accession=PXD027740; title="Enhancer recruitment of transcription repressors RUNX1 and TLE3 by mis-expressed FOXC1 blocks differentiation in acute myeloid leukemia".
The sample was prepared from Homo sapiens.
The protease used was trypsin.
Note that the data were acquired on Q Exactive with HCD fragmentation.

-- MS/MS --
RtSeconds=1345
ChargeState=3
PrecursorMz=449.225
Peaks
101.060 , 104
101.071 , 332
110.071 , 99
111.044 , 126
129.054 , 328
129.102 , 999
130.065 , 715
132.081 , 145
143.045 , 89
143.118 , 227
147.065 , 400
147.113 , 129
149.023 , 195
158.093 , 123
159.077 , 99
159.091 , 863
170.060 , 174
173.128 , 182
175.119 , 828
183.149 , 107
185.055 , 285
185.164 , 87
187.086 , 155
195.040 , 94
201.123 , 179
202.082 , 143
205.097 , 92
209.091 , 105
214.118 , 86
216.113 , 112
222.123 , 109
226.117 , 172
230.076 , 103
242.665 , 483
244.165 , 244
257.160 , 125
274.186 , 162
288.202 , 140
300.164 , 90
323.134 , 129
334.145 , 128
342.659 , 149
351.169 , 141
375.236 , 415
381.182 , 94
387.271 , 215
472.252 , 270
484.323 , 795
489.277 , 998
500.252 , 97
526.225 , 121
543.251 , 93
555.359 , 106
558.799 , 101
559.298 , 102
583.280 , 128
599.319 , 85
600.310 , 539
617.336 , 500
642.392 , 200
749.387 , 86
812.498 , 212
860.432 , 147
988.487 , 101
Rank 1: DNKQGWQNSIR
ID confidence: firm, 99%
Runners-up: none
Monoisotopic mass: 1344.6535 Da; Bond coverage: 9 of 10; Organism: Homo sapiens; Observed mass: 1344.653 Da; Stretches of unproven order: D1-N2
Peak identities:
175.119	y1
288.202	y2
375.236	y3
489.277	y4
617.336	y5
860.432	y7
988.487	y8
558.799	y9 2+
230.076	b2
543.251	b5
158.093	y1-NH3
472.252	y4-NH3
599.319	y5-H2O
600.310	y5-NH3
300.164	y5-H2O 2+
526.225	b5-NH3
202.082	a2
101.071	imm. Q
159.091	imm. W
559.298	y9 2+ isotope